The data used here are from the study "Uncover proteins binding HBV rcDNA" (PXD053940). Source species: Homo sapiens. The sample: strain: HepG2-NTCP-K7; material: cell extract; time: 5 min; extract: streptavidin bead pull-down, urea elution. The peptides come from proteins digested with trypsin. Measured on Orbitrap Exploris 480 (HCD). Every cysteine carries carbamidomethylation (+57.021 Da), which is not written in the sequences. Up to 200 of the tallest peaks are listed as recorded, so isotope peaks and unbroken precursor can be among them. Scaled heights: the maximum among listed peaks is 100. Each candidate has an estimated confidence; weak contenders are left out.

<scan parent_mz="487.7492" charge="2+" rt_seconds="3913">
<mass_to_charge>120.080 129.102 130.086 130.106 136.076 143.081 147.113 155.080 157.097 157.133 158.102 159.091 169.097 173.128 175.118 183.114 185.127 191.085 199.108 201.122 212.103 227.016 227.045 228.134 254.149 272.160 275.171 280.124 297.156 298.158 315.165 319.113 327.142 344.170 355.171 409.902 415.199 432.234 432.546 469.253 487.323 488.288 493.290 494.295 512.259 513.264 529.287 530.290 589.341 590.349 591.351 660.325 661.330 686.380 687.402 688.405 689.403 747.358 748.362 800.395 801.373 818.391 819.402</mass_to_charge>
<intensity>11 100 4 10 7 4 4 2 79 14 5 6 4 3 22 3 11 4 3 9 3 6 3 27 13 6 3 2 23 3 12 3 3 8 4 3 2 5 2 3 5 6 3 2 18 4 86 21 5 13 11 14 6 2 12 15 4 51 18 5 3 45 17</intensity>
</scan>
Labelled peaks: 175.118 (y1 +R); 432.234 (y3 +AW); 529.287 (y4 +P); 660.325 (y5 +M); 747.358 (y6 +S); 818.391 (y7 +A); 157.097 (b1 +(carb)-L); 228.134 (b2 +A); 315.165 (b3 +S); 344.170 (y2-NH3); 512.259 (y4-NH3); 801.373 (y7-NH3); 297.156 (b3-H2O); 129.102 (a1); 169.097 (internal-PA); 159.091 (Imm-W); 130.106 (a1 M+1); 158.102 (b1 M+1); 298.158 (b3-H2O M+1); 513.264 (y4-NH3 M+1); 530.290 (y4 M+1); 661.330 (y5 M+1); 748.362 (y6 M+1); 819.402 (y7 M+1)
Assignment: (carb)-LASMPAWR (prob. 0.90)
PTMs: carbamylation on the N-terminus
Molecular formula: C43H67N13O11S
Calculated monoisotopic mass: 973.4804 Da
Precursor error: +3.6 ppm
Explained intensity: 73%
Bonds covered: 6 of 7
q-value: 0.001
Species: Homo sapiens
Measured neutral mass: 973.484 Da